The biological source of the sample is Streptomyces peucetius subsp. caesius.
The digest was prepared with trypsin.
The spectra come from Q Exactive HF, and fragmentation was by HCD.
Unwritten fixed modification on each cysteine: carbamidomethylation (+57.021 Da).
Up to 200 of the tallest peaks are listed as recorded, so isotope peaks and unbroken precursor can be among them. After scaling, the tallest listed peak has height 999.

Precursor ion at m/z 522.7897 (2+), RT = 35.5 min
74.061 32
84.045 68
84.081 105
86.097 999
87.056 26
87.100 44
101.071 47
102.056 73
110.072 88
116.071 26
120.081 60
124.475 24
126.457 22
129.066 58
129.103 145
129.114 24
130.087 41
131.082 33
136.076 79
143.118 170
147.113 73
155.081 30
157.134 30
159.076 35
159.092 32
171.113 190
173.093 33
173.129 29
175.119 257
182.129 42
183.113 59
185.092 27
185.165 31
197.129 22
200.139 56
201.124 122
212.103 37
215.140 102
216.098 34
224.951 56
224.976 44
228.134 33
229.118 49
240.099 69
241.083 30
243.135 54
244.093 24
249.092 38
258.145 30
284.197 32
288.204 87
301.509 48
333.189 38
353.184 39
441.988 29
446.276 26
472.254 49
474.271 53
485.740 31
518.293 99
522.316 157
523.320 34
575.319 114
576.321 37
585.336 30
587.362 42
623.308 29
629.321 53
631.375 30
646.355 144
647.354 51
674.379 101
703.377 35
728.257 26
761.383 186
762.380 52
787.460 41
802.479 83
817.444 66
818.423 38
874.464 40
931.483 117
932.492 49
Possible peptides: {"LGLDQTEIR": "near certain, 99%"}
Mods: none; Molecular formula: C44H77N13O16; Error: +3.6 ppm; Intensity explained: 54%; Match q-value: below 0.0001; From protein: Molybdopterin-dependent oxidoreductase (OGH68_13400, A0ABY6IHM3); Species: Streptomyces peucetius; Measured neutral mass: 1043.565 Da; Stretches of unproven order: T6-E7
Assigned peaks: imm(T) (74.061), imm(E-H2O) (84.045), imm(L/I) (86.097), imm(L/I) 13C (87.100), imm(Q) (101.071), imm(E) (102.056), imm(R) (129.114), a2 (143.118), b2 (171.113), y1 (175.119), internal LD-CO (201.124), internal EI-CO (215.140), internal DQ-CO (216.098), internal LD (229.118), internal EI (243.135), internal DQ (244.093), b3 (284.197), y2 (288.204), y4 (518.293), y5-NH3 (629.321), y5 (646.355), y5 13C (647.354), y6 (761.383), y6 13C (762.380), y7 (874.464), y8 (931.483), y8 13C (932.492)